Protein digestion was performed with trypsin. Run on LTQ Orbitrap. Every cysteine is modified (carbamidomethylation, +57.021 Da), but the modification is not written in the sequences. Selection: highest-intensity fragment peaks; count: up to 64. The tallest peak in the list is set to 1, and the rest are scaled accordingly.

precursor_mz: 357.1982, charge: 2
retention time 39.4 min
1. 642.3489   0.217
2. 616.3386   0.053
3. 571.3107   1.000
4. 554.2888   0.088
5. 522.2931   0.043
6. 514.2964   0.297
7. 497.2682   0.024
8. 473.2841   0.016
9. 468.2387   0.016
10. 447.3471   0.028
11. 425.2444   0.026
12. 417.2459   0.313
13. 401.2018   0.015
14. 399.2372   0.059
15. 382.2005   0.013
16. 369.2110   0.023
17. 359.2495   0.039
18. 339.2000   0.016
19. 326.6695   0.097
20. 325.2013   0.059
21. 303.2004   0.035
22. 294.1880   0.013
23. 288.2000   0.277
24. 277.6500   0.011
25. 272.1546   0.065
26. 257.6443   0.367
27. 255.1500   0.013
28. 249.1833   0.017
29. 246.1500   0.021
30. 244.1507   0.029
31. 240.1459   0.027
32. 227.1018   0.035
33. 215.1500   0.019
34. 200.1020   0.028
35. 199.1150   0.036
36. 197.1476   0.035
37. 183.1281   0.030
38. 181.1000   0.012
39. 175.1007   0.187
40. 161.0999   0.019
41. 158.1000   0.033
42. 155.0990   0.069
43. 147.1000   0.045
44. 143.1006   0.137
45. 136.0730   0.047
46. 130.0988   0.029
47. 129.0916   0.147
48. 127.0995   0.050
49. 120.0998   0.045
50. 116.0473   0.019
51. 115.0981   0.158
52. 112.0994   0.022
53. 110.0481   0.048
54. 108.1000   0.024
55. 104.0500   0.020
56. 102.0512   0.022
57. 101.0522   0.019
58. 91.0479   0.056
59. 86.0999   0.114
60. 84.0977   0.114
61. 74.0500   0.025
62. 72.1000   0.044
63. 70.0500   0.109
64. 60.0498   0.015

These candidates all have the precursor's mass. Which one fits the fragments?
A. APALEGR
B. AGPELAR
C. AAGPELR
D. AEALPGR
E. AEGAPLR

Pick C, AAGPELR.

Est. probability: 0.98
Peak labels: {"571.3107": "y(5)+", "417.2459": "y(3)+", "514.2964": "y(4)+", "288.2000": "y(2)+", "642.3489": "y(6)+", "554.2888": "y(5)-NH3+", "399.2372": "y(3)-H2O+", "227.1018": "internal PE", "200.1020": "b(3)+", "497.2682": "y(4)-NH3+", "277.6500": "y(5)-NH3++"}